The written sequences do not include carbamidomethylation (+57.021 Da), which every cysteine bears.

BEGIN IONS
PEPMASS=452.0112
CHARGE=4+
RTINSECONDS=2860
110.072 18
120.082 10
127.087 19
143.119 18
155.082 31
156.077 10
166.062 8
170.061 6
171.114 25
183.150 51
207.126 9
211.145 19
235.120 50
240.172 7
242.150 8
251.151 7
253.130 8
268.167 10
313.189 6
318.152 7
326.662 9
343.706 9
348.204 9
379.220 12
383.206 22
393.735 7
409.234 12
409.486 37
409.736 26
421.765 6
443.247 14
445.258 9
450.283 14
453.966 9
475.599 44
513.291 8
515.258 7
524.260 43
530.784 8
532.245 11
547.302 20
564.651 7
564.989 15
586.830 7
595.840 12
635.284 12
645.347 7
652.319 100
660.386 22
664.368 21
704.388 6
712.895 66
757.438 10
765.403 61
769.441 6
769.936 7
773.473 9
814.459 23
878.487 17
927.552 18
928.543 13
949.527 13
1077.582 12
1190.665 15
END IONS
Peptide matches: {"LGPLPHLQALLQDRPH": "confident, 99%"}
PTMs: none
Chemical formula: C82H133N25O21
Theoretical neutral mass: 1804.0108 Da
Mass error: +2.7 ppm
Matched intensity: 83%
From protein: Forkhead box protein P3 (FOXP3, Q9BZS1)
Protein positions: 86-101
Order not fixed by the main ion series: none
Labelled peaks: 110.072: Imm-H, 127.087: internal GP-CO, 143.119: a2, 155.082: internal GP, 156.077: y1, 171.114: b2, 183.150: internal PL-CO, 211.145: internal PL, 235.120: y2-H2O, 240.172: a3, 242.150: internal LQ, 251.151: internal HL, 253.130: y2, 268.167: b3, 313.189: internal LQA, 318.152: y5-NH3^2+, 326.662: y5^2+, 348.204: internal LPH, 383.206: y6^2+, 409.234: y3, 409.486: y14^4+, 409.736: y14^4+ M+1, 443.247: y11^3+, 445.258: internal PLPH, 475.599: y12^3+, 513.291: y13^3+, 524.260: y4, 530.784: y9-NH3^2+, 547.302: internal PHLQA, 564.651: y15^3+, 586.830: y10-H2O^2+, 595.840: y10^2+, 652.319: y5, 660.386: internal PHLQAL, 664.368: y11^2+, 704.388: y12-NH3^2+, 712.895: y12^2+, 765.403: y6, 769.441: y13^2+, 769.936: y13^2+ M+1, 878.487: y7, 927.552: b9, 949.527: y8, 1077.582: y9, 1190.665: y10

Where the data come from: Sample organism: Homo sapiens. Fragmentation method: HCD.